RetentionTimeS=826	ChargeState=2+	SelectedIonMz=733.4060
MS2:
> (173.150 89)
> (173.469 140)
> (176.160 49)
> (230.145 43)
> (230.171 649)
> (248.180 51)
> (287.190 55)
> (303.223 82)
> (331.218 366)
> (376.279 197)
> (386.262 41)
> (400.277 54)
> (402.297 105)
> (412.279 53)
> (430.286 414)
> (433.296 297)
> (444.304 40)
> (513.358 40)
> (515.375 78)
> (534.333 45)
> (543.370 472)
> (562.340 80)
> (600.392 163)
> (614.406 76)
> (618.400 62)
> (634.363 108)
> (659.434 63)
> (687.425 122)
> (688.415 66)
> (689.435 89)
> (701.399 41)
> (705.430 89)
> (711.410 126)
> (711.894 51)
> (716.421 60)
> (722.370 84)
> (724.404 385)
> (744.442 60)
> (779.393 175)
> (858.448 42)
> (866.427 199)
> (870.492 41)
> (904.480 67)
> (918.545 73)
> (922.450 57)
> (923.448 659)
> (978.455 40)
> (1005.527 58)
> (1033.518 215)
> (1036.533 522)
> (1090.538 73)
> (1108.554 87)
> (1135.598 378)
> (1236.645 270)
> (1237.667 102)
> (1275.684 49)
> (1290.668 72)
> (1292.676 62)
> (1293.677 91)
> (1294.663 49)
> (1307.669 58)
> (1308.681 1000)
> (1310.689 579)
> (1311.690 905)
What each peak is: 376.279 y1 +K[TMT6plex], 433.296 y2 +G, 562.340 y3 +E, 722.370 y4 +C[Carbamidomethyl], 779.393 y5 +G, 866.427 y6 +S, 923.448 y7 +G, 1036.533 y8 +L, 1135.598 y9 +V, 331.218 b1 +[TMT6plex]-T, 430.286 b2 +V, 543.370 b3 +L, 600.392 b4 +G, 687.425 b5 +S, 744.442 b6 +G, 904.480 b7 +C[Carbamidomethyl], 1033.518 b8 +E, 1090.538 b9 +G, 412.279 b2-H2O, 303.223 a1, 515.375 a3, 659.434 a5, 1005.527 a8, 724.404 parent-H2O^2+, 230.171 intact tag
Sequence: [TMT6plex]-TVLGSGC[Carbamidomethyl]EGK[TMT6plex]
Match confidence: near certain
PTMs: a TMT 6/10/11-plex tag on the N-terminus, carbamidomethylation on C7 and a TMT 6/10/11-plex tag on K10 | Formula: C56[13C]8H110N14[15N]2O20S | Monoisotopic mass: 1464.8012 Da | Error: -2.6 ppm | Matched intensity: 54% | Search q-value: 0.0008 | Source protein: Protein kinase domain-containing protein (CHLRE_17g707800v5, A0A2K3CPE6) | Location: 81-90 | Protein's organism: Chlamydomonas reinhardtii | Neutral mass: 1464.797 Da | Stretches of unproven order: none

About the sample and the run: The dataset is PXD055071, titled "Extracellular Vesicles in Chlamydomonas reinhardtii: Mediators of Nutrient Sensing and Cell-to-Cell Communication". The sample originates from Chlamydomonas reinhardtii. Sample details: material: extracellular vesicles from culture medium. Protein cleavage by trypsin. These are HCD spectra acquired on Orbitrap Fusion.